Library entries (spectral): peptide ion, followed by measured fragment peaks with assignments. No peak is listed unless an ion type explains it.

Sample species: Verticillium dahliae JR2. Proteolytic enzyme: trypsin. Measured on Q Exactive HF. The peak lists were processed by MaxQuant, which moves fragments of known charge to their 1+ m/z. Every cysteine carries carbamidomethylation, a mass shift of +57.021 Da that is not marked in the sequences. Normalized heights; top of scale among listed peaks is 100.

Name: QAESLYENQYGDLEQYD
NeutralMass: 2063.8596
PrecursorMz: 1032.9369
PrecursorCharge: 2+
x: [1398.564, 1381.556, 1226.510, 1063.464, 1046.445, 1045.455, 935.406, 918.385, 821.364, 692.325, 675.300, 674.304, 535.213, 529.262, 512.238, 511.254, 501.265, 425.164, 415.178, 407.153, 399.153, 398.166, 371.192, 336.120, 329.145, 312.117, 311.134, 297.107, 292.129, 286.139, 264.136, 258.109, 243.133, 243.107, 240.097, 229.119, 217.082, 215.139, 201.123, 200.103, 183.076]
i: [31.0, 13.2, 6.9, 24.7, 36.9, 19.1, 19.5, 18.1, 28.6, 19.4, 21.9, 20.4, 18.5, 20.0, 23.7, 23.7, 12.1, 24.5, 31.3, 90.9, 21.9, 18.0, 18.5, 24.5, 32.3, 16.2, 6.7, 100.0, 25.1, 19.2, 27.0, 31.4, 31.0, 18.3, 41.0, 7.3, 6.9, 7.2, 18.1, 19.8, 18.9]
annotation: ["b12", "b12-NH3", "b10", "b9", "b9-NH3", "b9-H2O", "b8", "b8-NH3", "b7", "b6", "b6-NH3", "b6-H2O", "internal YENQ", "b5", "b5-NH3", "b5-H2O", "a5", "y3", "internal GDLE", "y3-H2O", "b4-NH3", "b4-H2O", "internal LEQ", "internal YGD", "b3", "b3-NH3", "b3-H2O", "y2", "internal QY", "internal GDL", "internal QY-CO", "internal EQ", "internal LE", "internal NQ", "internal EQ-H2O", "internal DL", "internal ES", "internal LE-CO", "internal SL", "b2", "b2-NH3"]
Certainty: 99%